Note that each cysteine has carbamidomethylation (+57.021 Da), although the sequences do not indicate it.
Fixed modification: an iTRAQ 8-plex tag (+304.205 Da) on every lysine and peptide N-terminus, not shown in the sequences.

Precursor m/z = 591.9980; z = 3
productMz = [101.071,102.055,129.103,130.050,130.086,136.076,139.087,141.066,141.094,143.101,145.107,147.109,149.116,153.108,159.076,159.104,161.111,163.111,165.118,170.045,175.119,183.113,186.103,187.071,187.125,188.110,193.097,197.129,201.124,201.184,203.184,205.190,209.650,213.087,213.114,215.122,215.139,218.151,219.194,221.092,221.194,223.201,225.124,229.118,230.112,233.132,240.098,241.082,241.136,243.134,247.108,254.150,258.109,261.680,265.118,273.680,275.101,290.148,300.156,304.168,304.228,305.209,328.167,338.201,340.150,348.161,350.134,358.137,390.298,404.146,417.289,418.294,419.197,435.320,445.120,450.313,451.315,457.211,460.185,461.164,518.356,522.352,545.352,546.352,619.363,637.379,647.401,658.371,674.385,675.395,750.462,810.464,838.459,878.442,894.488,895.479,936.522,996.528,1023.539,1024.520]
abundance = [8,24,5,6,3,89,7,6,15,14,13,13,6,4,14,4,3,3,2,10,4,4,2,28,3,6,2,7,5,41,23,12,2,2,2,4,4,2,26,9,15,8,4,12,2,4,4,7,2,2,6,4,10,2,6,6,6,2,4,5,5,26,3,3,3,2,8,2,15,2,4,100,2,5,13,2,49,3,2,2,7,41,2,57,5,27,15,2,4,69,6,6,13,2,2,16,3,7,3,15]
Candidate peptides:
1) IQEYGELDAK	confident, 99%
PTMs: only the fixed ones | Explained intensity: 65% | Precursor neutral mass: 1772.972 Da | Order not fixed by the main ion series: none
Fragment ions:
* 101.071 = imm(Q)
* 102.055 = imm(E)
* 136.076 = imm(Y)
* 159.076 = internal GE-CO
* 187.071 = internal GE
* 193.097 = internal YG-CO
* 201.124 = internal LD-CO
* 215.139 = internal EL-CO
* 221.092 = internal YG
* 225.124 = internal EL-H2O
* 229.118 = internal LD
* 230.112 = internal QE-CO
* 240.098 = internal QE-H2O
* 243.134 = internal EL
* 258.109 = internal QE
* 261.680 = y(2)++
* 300.156 = internal GEL
* 305.209 = whole tag
* 350.134 = internal EYG
* 390.298 = a(1)
* 418.294 = b(1)
* 451.315 = y(1)
* 518.356 = a(2)
* 522.352 = y(2)
* 546.352 = b(2)
* 619.363 = y(3)-H2O
* 637.379 = y(3)
* 647.401 = a(3)
* 658.371 = b(3)-NH3
* 675.395 = b(3)
* 750.462 = y(4)
* 810.464 = a(4)
* 838.459 = b(4)
* 895.479 = b(5)
* 936.522 = y(6)
* 996.528 = a(6)
* 1024.520 = b(6)

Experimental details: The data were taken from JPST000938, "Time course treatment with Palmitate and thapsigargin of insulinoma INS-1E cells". The sample comes from Rattus rattus. Experimental condition: material: INS-1E insulinoma cells; strain: INS-1E. Digestion was done with trypsin. Precursors were fragmented using HCD; instrument: LTQ Orbitrap Velos.